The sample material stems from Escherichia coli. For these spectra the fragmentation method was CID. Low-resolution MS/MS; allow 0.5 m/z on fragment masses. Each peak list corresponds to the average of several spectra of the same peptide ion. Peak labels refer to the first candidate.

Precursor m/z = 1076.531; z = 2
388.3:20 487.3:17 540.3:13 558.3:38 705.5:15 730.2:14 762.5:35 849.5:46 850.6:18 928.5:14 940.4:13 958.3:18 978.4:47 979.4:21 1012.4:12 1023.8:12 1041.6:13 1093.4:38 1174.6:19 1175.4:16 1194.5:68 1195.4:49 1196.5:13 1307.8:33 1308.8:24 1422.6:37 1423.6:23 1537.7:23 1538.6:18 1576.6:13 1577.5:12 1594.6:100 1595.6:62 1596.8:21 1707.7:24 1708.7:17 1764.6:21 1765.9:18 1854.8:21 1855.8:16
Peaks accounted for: 388.3 (y3+), 487.3 (y4+), 540.3 (b5-H2O+ or y5-H2O+), 558.3 (y5+ or b5+), 705.5 (y6+), 730.2 (b7+), 762.5 (y7+), 849.5 (y8+), 850.6 (y8+ isotope), 940.4 (b9-H2O+), 958.3 (b9+), 978.4 (y9+), 979.4 (y9+ isotope), 1041.6 (b10-H2O+), 1093.4 (y10+), 1174.6 (b11+), 1175.4 (b11+ isotope), 1194.5 (y11+), 1195.4 (y11+ isotope), 1307.8 (y12+), 1308.8 (y12+ isotope), 1422.6 (y13+), 1423.6 (y13+ isotope), 1537.7 (y14+), 1538.6 (y14+ isotope), 1576.6 (b15-H2O+ or y15-H2O+), 1594.6 (y15+), 1595.6 (y15+ isotope), 1707.7 (y16+), 1708.7 (y16+ isotope), 1764.6 (b17+), 1854.8 (y17+), 1855.8 (y17+ isotope)
Likeliest peptide: TPVFLGDDLTDESGFAVVNR
Est. probability: 99%
Formula: C95H146N24O33; From protein: Trehalose-6-phosphate phosphatase (otsB, P31678); Residues: 192-211; Protein's organism: Escherichia coli